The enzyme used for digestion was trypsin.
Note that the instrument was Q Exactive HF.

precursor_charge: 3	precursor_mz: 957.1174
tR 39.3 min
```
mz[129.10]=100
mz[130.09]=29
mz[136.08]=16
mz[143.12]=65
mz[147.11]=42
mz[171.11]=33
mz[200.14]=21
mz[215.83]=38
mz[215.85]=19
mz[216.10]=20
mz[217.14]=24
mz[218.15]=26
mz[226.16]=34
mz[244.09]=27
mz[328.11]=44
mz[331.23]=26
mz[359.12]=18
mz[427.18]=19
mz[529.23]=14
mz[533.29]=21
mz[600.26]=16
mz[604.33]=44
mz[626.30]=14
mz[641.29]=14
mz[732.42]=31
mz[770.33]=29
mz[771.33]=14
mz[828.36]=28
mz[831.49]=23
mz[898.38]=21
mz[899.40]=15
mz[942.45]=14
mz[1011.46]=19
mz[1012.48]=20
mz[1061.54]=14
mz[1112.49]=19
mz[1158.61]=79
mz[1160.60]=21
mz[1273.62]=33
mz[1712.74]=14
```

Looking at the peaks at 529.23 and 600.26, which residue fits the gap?
A gap of 71.03 fits alanine (A), residue mass 71.04.

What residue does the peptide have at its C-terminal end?
Lysine, K.

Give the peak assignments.
mz,ion
147.11,y1 +K
218.15,y2 +A
331.23,y3 +L
533.29,y5 +SD
604.33,y6 +A
732.42,y7 +K
831.49,y8 +V
1061.54,y10 +DD
1158.61,y11 +P
1273.62,y12 +D
171.11,b2 +AV
529.23,b5 +QDD
600.26,b6 +A
129.10,y1-H2O
130.09,y1-NH3
200.14,y2-H2O
143.12,a2
216.10,internal QD-CO
226.16,internal PK
244.09,internal QD
328.11,internal DPD
359.12,internal QDD
427.18,internal VDPD
641.29,internal PKADDN

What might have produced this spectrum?
AVQDDAPKADDNEQVDPDDVKASDLAK (99%)

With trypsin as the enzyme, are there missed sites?
Missed after K8 and K21; count 2.

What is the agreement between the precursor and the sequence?
Calculated m/z: 957.1160; error: +1.5 ppm.